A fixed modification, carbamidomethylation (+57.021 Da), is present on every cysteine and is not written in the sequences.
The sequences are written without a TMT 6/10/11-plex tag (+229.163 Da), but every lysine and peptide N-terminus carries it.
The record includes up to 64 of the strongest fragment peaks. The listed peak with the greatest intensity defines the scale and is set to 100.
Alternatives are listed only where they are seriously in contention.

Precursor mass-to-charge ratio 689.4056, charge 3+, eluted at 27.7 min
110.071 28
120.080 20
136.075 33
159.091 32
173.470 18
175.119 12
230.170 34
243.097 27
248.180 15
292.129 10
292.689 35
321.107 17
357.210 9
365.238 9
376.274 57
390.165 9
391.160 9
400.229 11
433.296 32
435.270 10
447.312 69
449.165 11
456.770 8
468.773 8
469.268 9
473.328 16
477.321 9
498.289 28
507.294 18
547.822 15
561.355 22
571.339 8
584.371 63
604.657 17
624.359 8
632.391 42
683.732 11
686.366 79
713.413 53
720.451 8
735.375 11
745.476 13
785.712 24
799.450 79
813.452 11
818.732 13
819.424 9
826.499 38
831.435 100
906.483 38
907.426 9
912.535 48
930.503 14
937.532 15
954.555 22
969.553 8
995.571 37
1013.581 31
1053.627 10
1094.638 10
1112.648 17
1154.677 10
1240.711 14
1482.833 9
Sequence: NNLDLLTVQLEHAK, almost certain
Mass error: +0.6 ppm
Explained intensity: 53%
Bond coverage: 11 of 13
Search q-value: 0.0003
Protein match: Protein MLP1 homolog (MLP1, G0SA56)
Protein positions: 972-985
Species: Chaetomium thermophilum
Observed mass: 2065.195 Da
Residues whose order the peaks leave open: N1-L3
Interpreted peaks:
imm H: 110.071
intact tag: 230.170
y3++: 292.689
y4++: 357.210
y1: 376.274
y2: 447.312
y6-H2O++: 468.773
y6-NH3++: 469.268
b3: 571.339
y3: 584.371
parent-NH3+++: 683.732
b4: 686.366
y4: 713.413
b5: 799.450
y5: 826.499
b6: 912.535
y6-NH3: 937.532
y6: 954.555
b7-H2O: 995.571
b7: 1013.581
y7: 1053.627
b8-H2O: 1094.638
b8: 1112.648
y8: 1154.677
b9: 1240.711
b11: 1482.833

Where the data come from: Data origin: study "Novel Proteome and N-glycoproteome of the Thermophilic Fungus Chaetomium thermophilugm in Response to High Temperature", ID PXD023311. The analysed material came from Thermochaetoides thermophila. The sample: strain: CGMCC 3.17990; material: mycelium; medium: CCM medium; time: 3 days growth; temperature: 30, 50 and 55 °C mixed in one TMT set; fraction: 6. Protease for the digest: trypsin. Acquisition details: instrument Q Exactive Plus, fragmentation HCD.